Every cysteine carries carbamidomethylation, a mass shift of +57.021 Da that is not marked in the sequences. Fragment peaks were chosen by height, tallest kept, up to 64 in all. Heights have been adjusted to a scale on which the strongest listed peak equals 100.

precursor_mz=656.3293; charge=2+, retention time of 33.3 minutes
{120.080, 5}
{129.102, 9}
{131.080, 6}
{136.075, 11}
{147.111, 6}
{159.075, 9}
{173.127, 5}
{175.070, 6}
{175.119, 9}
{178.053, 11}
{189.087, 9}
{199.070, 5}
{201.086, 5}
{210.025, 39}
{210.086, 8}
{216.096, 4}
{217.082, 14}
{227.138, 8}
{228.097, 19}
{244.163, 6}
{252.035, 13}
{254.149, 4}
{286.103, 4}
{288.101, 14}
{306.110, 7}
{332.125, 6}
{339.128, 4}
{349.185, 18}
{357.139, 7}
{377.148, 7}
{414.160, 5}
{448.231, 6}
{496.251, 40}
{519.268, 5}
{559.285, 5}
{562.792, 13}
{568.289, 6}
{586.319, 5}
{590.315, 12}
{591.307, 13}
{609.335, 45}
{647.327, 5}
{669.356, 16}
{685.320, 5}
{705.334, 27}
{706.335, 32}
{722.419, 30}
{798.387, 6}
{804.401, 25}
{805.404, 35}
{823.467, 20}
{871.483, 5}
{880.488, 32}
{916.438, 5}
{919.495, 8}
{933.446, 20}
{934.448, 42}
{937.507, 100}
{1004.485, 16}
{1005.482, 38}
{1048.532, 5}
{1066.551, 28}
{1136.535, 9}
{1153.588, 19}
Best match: ASSEGGTIIFSSR (0.99)
Chemical formula: C55H90N16O21; Explained intensity: 48%; Bond coverage: 10 of 12; Observed mass: 1310.644 Da; Order taken from the database: A1-S2
Annotation: y9 (937.51), y5 (609.34), y4 (496.25), y8 (880.49), y6 (722.42), y10 (1066.55), y7 (823.47), y11 (1153.59), b3-H2O (228.10), y3 (349.19), internal SE (217.08), internal SE-CO (189.09), b2 (159.08), y1 (175.12), y9-H2O (919.50), b4-H2O (357.14), a2 (131.08), internal SS (175.07), y11-H2O^2+ (568.29), internal SE-H2O (199.07), b5-H2O (414.16), b8-H2O (685.32), y10-H2O (1048.53), imm F (120.08), p-H2O^2+ (647.33), internal GGT (216.10)

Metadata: The sample was digested using trypsin. Mass spectrometer: LTQ Orbitrap Elite. Fragmentation method: HCD.